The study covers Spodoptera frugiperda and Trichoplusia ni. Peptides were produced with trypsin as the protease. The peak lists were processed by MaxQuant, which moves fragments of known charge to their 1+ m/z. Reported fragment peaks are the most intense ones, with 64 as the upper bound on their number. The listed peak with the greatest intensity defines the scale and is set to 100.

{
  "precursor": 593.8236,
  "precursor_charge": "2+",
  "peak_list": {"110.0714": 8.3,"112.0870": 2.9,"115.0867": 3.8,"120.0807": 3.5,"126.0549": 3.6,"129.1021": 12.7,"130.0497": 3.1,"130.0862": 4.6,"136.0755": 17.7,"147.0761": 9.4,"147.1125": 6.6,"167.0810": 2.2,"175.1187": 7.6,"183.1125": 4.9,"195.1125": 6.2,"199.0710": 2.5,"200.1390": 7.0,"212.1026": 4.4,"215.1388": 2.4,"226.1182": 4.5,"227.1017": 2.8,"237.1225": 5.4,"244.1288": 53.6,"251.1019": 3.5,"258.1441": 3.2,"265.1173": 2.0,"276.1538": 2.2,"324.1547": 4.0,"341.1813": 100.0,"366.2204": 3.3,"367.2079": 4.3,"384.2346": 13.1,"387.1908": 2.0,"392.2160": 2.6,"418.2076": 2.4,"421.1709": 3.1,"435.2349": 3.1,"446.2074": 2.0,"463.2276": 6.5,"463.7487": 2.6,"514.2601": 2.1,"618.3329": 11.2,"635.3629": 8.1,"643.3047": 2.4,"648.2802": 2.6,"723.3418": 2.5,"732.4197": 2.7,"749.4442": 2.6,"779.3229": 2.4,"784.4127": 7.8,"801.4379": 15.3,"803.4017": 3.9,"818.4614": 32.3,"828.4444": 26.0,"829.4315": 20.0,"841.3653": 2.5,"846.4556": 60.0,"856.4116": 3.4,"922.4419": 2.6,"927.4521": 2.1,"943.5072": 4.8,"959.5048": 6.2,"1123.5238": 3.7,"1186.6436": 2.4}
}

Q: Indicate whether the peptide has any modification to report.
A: Modifications to report: none.

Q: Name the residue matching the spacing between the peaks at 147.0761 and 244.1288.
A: The difference is 97.0527, which corresponds to proline (P), residue mass 97.0528.

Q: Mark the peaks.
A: 147.08 is y(1) +Q, 244.13 is y(2) +P, 341.18 is y(3) +P, 803.40 is y(8), 959.50 is y(9) +R, 384.23 is b(3) +QVR, 635.36 is b(6) +PPG, 732.42 is b(7) +P, 846.46 is b(8) +N, 943.51 is b(9) +P, 130.05 is y(1)-NH3, 226.12 is y(2)-H2O, 227.10 is y(2)-NH3, 324.15 is y(3)-NH3, 366.22 is b(3)-H2O, 367.21 is b(3)-NH3, 618.33 is b(6)-NH3, 828.44 is b(8)-H2O, 829.43 is b(8)-NH3, 463.75 is b(9)-NH3²⁺, 200.14 is a(2), 818.46 is a(8), 195.11 is int. PP, 212.10 is int. PN, 463.23 is int. PPGPN, 112.09 is imm R-NH3

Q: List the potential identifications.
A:
* QVRPPGPNPPQ: 90%

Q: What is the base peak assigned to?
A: The ion observed at m/z 341.1813 is y(3). It represents the last 3 residues (PPQ), charge 1+.